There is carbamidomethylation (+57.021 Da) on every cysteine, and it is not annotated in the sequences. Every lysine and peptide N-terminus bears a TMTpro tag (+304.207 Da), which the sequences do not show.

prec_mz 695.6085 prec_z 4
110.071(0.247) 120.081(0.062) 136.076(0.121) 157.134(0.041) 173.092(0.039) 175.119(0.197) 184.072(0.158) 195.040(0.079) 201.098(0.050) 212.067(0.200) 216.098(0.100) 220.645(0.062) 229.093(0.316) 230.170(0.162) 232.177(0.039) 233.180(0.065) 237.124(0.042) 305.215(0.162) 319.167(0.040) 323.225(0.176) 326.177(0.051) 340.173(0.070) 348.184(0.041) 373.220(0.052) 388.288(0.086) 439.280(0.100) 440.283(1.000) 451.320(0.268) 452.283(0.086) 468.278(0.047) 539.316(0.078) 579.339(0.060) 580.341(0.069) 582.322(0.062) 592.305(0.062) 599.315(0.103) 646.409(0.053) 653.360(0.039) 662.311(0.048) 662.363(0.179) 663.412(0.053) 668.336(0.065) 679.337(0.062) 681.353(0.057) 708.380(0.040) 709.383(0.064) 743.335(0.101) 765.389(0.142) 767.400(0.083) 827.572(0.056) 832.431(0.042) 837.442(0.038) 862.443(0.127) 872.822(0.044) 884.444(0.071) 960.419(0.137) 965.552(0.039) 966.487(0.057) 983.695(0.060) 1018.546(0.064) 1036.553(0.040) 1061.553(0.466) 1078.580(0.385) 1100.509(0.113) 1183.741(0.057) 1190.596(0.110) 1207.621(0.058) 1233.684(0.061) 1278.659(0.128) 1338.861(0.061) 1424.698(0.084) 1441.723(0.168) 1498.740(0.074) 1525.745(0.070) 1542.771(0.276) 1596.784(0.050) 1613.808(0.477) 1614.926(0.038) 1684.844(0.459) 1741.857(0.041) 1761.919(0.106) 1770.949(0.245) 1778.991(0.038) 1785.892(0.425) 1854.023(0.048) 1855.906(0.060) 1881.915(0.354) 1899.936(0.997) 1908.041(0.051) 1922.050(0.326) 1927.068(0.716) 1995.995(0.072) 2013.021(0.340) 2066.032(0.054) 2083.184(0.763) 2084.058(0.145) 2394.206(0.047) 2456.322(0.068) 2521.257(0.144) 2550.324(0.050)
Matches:
  NNYALNTAATYAEPYRPVQYR - 98%
Mods: only the fixed ones; Formula: C119[13C]7H188N32[15N]2O37; Calculated monoisotopic mass: 2778.4050 Da; Mass error: -0.0 ppm; Intensity explained: 42%; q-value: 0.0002; Protein match: Plakophilin 4 (Pkp4, F1M2K6); Position in protein: 423-443; Taxon: Rattus norvegicus; Stretches of unproven order: N1-Y3, P14-R16, P17-Y20
Marked peaks:
| m/z | ion |
|---|---|
| 136.076 | imm(Y) |
| 173.092 | internal TA |
| 175.119 | y1+ |
| 216.098 | internal NT |
| 305.215 | intact tag |
| 662.363 | y5+ |
| 679.337 | b3-NH3+ |
| 767.400 | b4+ |
| 884.444 | y15-H2O++ |
| 1061.553 | y8-NH3+ |
| 1078.580 | y8+ |
| 1190.596 | y9-NH3+ |
| 1207.621 | y9+ |
| 1278.659 | y10+ |
| 1424.698 | y11-NH3+ |
| 1441.723 | y11+ |
| 1525.745 | y12-NH3+ |
| 1542.771 | y12+ |
| 1596.784 | y13-NH3+ |
| 1613.808 | y13+ |
| 1684.844 | y14+ |
| 1785.892 | y15+ |
| 1881.915 | y16-H2O+ |
| 1899.936 | y16+ |
| 1995.995 | y17-NH3+ |
| 2013.021 | y17+ |
| 2066.032 | y18-H2O+ |
| 2084.058 | y18+ |

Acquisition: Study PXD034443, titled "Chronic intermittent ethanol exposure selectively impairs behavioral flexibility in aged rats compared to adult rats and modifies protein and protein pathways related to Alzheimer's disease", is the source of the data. Origin (species): Rattus norvegicus. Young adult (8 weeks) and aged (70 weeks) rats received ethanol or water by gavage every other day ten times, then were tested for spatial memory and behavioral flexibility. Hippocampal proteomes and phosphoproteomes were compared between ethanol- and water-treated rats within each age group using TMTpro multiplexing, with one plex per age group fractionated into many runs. Conditions of this sample: material: hippocampus; time: young adult (8 weeks old at start); tmt mix: ethanol gavage and water gavage rats; fraction: 6. enzyme=trypsin. Which instrument? Q Exactive HF.